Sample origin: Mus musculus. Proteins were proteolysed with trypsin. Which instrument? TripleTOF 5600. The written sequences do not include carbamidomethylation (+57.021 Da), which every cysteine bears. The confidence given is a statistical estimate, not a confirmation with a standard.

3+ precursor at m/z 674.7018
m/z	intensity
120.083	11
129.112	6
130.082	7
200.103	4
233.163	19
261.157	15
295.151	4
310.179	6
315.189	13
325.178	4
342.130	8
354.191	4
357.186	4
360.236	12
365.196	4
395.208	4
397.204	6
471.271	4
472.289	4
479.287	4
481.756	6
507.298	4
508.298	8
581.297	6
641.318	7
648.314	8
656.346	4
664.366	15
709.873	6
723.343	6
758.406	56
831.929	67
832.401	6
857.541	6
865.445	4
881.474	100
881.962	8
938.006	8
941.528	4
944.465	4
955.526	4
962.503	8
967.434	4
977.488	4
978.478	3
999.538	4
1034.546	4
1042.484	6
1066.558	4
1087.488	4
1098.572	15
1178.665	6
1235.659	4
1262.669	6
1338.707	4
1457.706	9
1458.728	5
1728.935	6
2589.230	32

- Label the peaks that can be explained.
  * 310.179 = y2 +YK
* 397.204 = y3 +S
* 664.366 = y6 +PGI
* 1262.669 = y11
* 709.873 = y12++ +R
* 758.406 = y13++ +P
* 831.929 = y14++ +F
* 881.474 = y15++ +V
* 938.006 = y16++ +L
* 261.157 = b2 +FL
* 507.298 = b4 +VF
* 1098.572 = b9-H2O
* 233.163 = a2
* 120.083 = immonium F
* 129.112 = immonium R

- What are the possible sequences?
  #1 FLVFPRPVCLEPGISYK	99%

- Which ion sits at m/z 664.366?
  The signal at m/z 664.366 is annotated y6: the last 6 residues (PGISYK), charge 1+.

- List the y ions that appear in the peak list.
  y2, y3, y6, y11, y12, y13, y14, y15 and y16.